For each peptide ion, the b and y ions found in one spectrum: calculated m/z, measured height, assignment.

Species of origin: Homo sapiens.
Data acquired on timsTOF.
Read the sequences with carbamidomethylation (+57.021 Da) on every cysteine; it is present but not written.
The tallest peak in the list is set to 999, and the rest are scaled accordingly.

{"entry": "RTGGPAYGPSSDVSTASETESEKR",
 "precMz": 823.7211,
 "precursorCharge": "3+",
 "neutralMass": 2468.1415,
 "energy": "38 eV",
 "mass_to_charge": [540.2889, 569.2728, 612.7888, 662.3230, 703.3522, 749.3788, 760.3737, 883.9056, 965.4534, 1224.5702],
 "i": [980, 831, 859, 625, 728, 448, 93, 616, 233, 999],
 "assignment": ["b6", "y10++", "y11++", "y12++", "b7", "y6", "b8", "y17++", "y8", "y11"]}

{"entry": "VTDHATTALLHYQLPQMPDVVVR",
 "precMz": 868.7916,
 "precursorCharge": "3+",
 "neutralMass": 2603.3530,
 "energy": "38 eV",
 "mass_to_charge": [453.2092, 472.3242, 520.7815, 580.8066, 625.2940, 662.3383, 684.4039, 726.3675, 782.9095, 791.4139, 797.3788, 895.4652, 904.4980, 910.4629, 940.0165, 943.5030, 960.9855, 990.5404, 1023.5469, 1040.5558, 1041.0642, 1067.0253, 1076.5828, 1116.5596, 1153.6398, 1202.6257, 1323.6692],
 "i": [303, 540, 843, 663, 672, 483, 950, 557, 410, 753, 459, 909, 663, 303, 549, 459, 639, 966, 205, 459, 287, 385, 999, 663, 622, 500, 442],
 "assignment": ["b4", "y4", "y9++", "b11++", "b6", "b12++", "y6", "b13++", "b14++", "y13++", "b8", "b16++", "y15++", "b9", "y16++", "y8", "b17++", "y17++", "b10", "y9", "y18++", "b19++", "y19++", "b20++", "y10", "y21++", "b12"]}

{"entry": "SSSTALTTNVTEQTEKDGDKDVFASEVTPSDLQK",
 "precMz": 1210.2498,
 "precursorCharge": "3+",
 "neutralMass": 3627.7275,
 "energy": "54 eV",
 "mass_to_charge": [547.2722, 648.3199, 687.3672, 749.3676, 788.4149, 887.4833, 918.4547, 962.4789, 1103.5579, 1105.0088, 1155.0608, 1192.5692],
 "i": [638, 213, 999, 489, 213, 351, 425, 595, 425, 712, 659, 808],
 "assignment": ["b6", "b7", "y6", "b8", "y7", "y8", "y17++", "b10", "y10", "b21++", "y21++", "b12"]}

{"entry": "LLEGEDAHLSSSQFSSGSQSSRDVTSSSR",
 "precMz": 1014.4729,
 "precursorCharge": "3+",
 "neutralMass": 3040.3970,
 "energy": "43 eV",
 "mass_to_charge": [542.2820, 657.3090, 728.3461, 837.8875, 1239.5852, 1250.5684],
 "i": [827, 723, 723, 396, 775, 999],
 "assignment": ["b5", "b6", "b7", "y16++", "b12", "y24++"]}

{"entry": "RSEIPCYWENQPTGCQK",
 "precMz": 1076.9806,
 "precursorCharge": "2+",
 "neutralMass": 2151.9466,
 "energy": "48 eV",
 "mass_to_charge": [373.1830, 486.2671, 492.2235, 593.2712, 690.3239, 906.4138, 932.4254],
 "i": [999, 491, 939, 517, 344, 370, 86],
 "assignment": ["b3", "b4", "y4", "y5", "y6", "b7", "y8"]}

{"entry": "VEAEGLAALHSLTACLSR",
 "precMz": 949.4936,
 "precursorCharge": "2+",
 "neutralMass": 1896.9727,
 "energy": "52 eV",
 "mass_to_charge": [229.1183, 300.1554, 375.2350, 486.2195, 599.3035, 606.3028, 670.3406, 707.3505, 741.3777, 820.4346, 854.4618, 907.4666, 991.5208, 1044.5255, 1157.6095, 1228.6467, 1299.6838, 1469.7893],
 "i": [918, 648, 290, 371, 452, 277, 277, 74, 189, 425, 270, 344, 999, 702, 911, 358, 122, 236],
 "assignment": ["b2", "b3", "y3", "b5", "b6", "y5", "b7", "y6", "b8", "y7", "b9", "y8", "b10", "y9", "y10", "y11", "y12", "y14"]}

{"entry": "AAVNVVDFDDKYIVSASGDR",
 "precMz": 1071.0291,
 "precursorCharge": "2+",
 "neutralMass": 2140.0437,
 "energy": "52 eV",
 "mass_to_charge": [356.1928, 455.2613, 554.3297, 592.2686, 669.3566, 691.3369, 804.4210, 816.4250, 967.4843, 1210.6062, 1472.7017, 1587.7285],
 "i": [364, 708, 853, 780, 687, 437, 208, 219, 999, 593, 135, 458],
 "assignment": ["b4", "b5", "b6", "y6", "b7", "y7", "y8", "b8", "y9", "y11", "y13", "y14"]}

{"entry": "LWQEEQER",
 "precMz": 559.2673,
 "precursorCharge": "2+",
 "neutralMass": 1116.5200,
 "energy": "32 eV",
 "mass_to_charge": [300.1707, 304.1616, 428.2292, 432.2201, 557.2719, 561.2627, 690.3053, 818.3639, 1004.4432],
 "i": [311, 311, 300, 353, 215, 720, 576, 999, 173],
 "assignment": ["b2", "y2", "b3", "y3", "b4", "y4", "y5", "y6", "y7"]}

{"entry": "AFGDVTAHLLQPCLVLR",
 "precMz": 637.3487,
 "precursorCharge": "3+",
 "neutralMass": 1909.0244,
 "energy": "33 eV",
 "mass_to_charge": [276.1343, 379.2231, 391.1612, 500.3555, 624.8659, 660.3845, 660.3862, 662.3144, 710.9083, 757.4389, 760.4425, 762.3874, 799.3734, 817.9560, 846.4667, 868.4636, 885.4975, 998.5815, 1025.5415, 1111.6656, 1153.6000, 1248.7245],
 "i": [392, 673, 255, 255, 586, 275, 500, 387, 214, 999, 56, 280, 194, 454, 454, 352, 255, 214, 199, 240, 163, 51],
 "assignment": ["b3", "y6++", "b4", "y4", "y10++", "y11++", "y5", "b7", "y12++", "y6", "y13++", "b14++", "b8", "y14++", "y15++", "b16++", "y7", "y8", "b10", "y9", "b11", "y10"]}